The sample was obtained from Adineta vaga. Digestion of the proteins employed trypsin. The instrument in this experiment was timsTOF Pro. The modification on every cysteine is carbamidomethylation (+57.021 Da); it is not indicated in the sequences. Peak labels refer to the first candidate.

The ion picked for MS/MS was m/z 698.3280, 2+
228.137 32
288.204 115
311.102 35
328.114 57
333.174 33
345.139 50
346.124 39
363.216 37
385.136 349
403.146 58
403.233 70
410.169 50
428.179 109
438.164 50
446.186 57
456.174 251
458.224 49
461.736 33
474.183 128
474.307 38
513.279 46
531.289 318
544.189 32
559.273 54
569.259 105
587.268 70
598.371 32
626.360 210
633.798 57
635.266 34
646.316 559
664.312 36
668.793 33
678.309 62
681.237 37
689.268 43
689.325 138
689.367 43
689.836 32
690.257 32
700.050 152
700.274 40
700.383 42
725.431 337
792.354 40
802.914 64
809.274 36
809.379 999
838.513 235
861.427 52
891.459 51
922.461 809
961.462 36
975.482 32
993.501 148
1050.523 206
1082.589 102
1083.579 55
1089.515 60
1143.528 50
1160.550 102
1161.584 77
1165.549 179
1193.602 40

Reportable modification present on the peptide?
No modification to report.

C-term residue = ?
Arginine, written R.

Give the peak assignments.
288.204 → y(2)+
328.114 → b(3)-H2O+
345.139 → int TDGA
346.124 → b(3)+
385.136 → b(4)-H2O+
403.146 → b(4)+
403.233 → y(3)+
446.186 → a(5)+
456.174 → b(5)-H2O+
461.736 → y(7)++
474.183 → b(5)+
513.279 → y(4)-H2O+
531.289 → y(4)+
559.273 → a(6)+
569.259 → b(6)-H2O+
587.268 → b(6)+
633.798 → y(11)++
646.316 → y(5)+
689.325 → precursor-H2O++
792.354 → y(6)-NH3+
809.379 → y(6)+
922.461 → y(7)+
975.482 → y(8)-H2O+
993.501 → y(8)+
1050.523 → y(9)+
1165.549 → y(10)+

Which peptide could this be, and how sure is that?
ETDGALYDQDIR
Conf.: 0.99

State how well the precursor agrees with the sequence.
The m/z should be 698.3230 in theory, so the error is +7.2 ppm.

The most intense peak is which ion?
The peak at m/z 809.379 comes from y(6)+, that is, the last 6 residues (YDQDIR), charge 1+.